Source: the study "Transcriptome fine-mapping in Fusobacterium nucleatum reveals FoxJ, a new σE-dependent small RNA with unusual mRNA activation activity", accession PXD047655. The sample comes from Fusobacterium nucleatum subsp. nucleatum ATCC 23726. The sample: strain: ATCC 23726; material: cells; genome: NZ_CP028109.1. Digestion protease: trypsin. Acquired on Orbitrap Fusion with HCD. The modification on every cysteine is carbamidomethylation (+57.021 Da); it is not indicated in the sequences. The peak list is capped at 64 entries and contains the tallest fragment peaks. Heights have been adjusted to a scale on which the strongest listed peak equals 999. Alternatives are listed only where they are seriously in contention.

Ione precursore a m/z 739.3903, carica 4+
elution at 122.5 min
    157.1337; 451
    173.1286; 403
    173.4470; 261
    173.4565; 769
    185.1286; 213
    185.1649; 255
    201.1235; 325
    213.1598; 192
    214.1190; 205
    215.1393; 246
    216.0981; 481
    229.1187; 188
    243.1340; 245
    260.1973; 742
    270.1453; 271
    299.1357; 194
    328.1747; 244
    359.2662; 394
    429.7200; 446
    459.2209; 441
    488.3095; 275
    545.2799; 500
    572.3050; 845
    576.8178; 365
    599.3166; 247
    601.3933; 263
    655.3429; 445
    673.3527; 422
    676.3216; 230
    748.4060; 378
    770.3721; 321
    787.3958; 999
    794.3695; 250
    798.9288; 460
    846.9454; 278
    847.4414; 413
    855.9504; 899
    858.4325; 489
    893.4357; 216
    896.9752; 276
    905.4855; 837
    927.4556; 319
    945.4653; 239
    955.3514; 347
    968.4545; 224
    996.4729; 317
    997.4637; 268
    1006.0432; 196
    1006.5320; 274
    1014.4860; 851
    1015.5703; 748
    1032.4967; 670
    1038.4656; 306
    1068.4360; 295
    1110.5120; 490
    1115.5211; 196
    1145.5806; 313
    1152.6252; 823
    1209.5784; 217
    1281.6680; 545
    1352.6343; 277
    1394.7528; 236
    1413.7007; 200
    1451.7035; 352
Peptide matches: {"KNSEITNASSIVNTTLEHGEEVLEVIK": 0.99}
Error: +2.6 ppm
Intensity explained: 70%
Cleavages seen: 19 of 26
Species: Fusobacterium nucleatum
Neutral mass: 2953.532 Da
Explained peaks: 260.1973 [y2], 359.2662 [y3], 488.3095 [y4], 601.3933 [y5], 1015.5703 [y9], 1152.6252 [y10], 576.8178 [y10++], 1281.6680 [y11], 1394.7528 [y12], 748.4060 [y13++], 798.9288 [y14++], 855.9504 [y15++], 905.4855 [y16++], 459.2209 [b4], 572.3050 [b5], 673.3527 [b6], 787.3958 [b7], 858.4325 [b8], 429.7200 [b8++], 945.4653 [b9], 1032.4967 [b10], 1145.5806 [b11], 846.9454 [y15-H2O++], 847.4414 [y15-NH3++], 896.9752 [y16-NH3++], 655.3429 [b6-H2O], 328.1747 [b6-H2O++], 770.3721 [b7-NH3], 927.4556 [b9-H2O], 1014.4860 [b10-H2O], 173.1286 [int(SI-CO)], 185.1649 [int(IV-CO)], 201.1235 [int(SI)], 213.1598 [int(IV)], 214.1190 [int(VN)], 215.1393 [int(IT)], 216.0981 [int(TN)], 229.1187 [int(EV)], 243.1340 [int(EI)]